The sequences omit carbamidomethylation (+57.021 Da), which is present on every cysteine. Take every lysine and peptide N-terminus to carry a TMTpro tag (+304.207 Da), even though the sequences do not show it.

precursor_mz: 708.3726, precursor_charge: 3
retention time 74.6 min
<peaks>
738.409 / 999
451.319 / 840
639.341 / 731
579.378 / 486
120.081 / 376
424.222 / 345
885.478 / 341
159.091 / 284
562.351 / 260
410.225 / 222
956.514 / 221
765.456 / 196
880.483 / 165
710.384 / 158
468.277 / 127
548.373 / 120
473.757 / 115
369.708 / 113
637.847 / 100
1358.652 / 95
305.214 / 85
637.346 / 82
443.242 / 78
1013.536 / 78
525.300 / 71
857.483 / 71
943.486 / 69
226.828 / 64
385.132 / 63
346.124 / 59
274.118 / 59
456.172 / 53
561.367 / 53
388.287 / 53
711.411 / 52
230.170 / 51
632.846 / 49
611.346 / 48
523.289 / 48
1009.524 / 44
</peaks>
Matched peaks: 451.32 (y1), 579.38 (y2), 765.46 (y3), 880.48 (y4), 1009.52 (y5), 468.28 (b1), 525.30 (b2), 639.34 (b3), 738.41 (b4), 885.48 (b5), 956.51 (b6), 1013.54 (b7), 1358.65 (b10), 561.37 (y2-H2O), 562.35 (y2-NH3), 611.35 (a3), 857.48 (a5), 346.12 (int TED), 120.08 (F immonium), 159.09 (W immonium), 305.21 (tag ion)
Possible peptides: {"YGNVFAGTEDWQK": "99%"}
Modified residues: only the fixed ones
Chemical formula: C85[13C]14H145N19[15N]4O28
Monoisotopic mass: 2122.0980 Da
Precursor error: -1.0 ppm
Explained intensity: 75%
Backbone bonds with an ion: 12 of 12
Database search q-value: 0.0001

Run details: The sample under study is from Bdellovibrio bacteriovorus HD100. Recorded for this sample: strain: HD100 and K-12 MG1655; material: cell pellet; genotype: wild type; medium: Ca/HEPES buffer. The proteins had been digested by trypsin. Instrument | Orbitrap Fusion Lumos.